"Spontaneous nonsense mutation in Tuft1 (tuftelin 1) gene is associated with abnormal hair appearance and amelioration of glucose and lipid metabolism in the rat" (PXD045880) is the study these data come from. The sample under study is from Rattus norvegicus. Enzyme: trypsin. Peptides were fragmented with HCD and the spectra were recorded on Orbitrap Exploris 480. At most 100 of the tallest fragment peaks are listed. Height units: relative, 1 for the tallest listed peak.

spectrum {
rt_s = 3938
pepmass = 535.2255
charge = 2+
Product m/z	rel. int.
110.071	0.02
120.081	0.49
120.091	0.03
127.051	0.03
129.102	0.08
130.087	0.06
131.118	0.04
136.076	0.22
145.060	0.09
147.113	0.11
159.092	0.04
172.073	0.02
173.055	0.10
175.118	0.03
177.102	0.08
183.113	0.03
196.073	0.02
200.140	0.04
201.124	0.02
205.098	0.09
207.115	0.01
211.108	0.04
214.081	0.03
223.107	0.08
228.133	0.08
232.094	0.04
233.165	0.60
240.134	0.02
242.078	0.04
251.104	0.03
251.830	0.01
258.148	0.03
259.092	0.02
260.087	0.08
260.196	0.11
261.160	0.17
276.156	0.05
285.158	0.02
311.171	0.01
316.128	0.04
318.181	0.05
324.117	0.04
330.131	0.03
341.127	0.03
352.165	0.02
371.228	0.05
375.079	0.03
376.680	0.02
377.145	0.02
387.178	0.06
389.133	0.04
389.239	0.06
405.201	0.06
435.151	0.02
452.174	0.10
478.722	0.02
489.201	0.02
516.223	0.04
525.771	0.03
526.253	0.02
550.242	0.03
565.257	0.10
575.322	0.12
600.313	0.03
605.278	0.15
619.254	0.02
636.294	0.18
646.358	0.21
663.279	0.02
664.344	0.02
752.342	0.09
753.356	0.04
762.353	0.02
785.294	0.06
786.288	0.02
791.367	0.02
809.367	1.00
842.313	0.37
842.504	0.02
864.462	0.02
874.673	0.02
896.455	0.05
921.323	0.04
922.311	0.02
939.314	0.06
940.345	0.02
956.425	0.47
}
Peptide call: INGC(+45.99)AIQC(+45.99)R - very high, 99%
Modifications: methylthio (MMTS) blocking on C4 and methylthio (MMTS) blocking on C8 | Chemical formula: C40H72N14O12S4 | Calculated monoisotopic mass: 1068.4337 Da | Backbone bonds with an ion: 7 of 8 | Residues whose order the peaks leave open: I1-N2
Labelled peaks:
y7 842.31
y5 636.29
y3 452.17
y4 565.26
b2 228.13
y6 785.29
a2 200.14
y2 324.12
b2-NH3 211.11
y1 175.12
y3-NH3 435.15
b3 285.16
Likely interfering peptide: IFGFAEEEK [z=2] - y1 147.11, b2 261.16, y2 276.16, b3 318.18, y5 605.28, y6 752.34, y7 809.37